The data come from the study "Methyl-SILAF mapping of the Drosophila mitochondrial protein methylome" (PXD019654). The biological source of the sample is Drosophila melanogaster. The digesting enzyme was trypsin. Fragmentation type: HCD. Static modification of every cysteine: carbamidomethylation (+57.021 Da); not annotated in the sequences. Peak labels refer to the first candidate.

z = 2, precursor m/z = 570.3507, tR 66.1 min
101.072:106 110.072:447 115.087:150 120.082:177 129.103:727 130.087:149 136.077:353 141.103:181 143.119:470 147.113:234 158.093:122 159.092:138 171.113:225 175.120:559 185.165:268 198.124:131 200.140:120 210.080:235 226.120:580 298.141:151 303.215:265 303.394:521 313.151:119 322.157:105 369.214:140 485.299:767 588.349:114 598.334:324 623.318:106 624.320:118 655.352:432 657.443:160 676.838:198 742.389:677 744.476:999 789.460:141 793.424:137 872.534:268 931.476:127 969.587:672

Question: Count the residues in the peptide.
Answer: It has 10 residues.

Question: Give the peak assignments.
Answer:
101.072 → imm Q
143.119 → a2
158.093 → y1-NH3
171.113 → b2
175.120 → y1
303.215 → y2
313.151 → internal PQS
485.299 → y8^2
657.443 → y5
744.476 → y6
872.534 → y7
969.587 → y8

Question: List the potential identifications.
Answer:
1. AVPQSIQLKR, 0.99

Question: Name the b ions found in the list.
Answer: b2.

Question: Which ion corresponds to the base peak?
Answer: The peak at m/z 744.476 is y6: the last 6 residues (SIQLKR), charge 1+.

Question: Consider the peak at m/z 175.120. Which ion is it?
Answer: You are looking at y1 at m/z 175.120, which corresponds to the last residue (R), charge 1+.

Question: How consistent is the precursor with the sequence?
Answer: The expected m/z is 570.3484, making the error +4.0 ppm.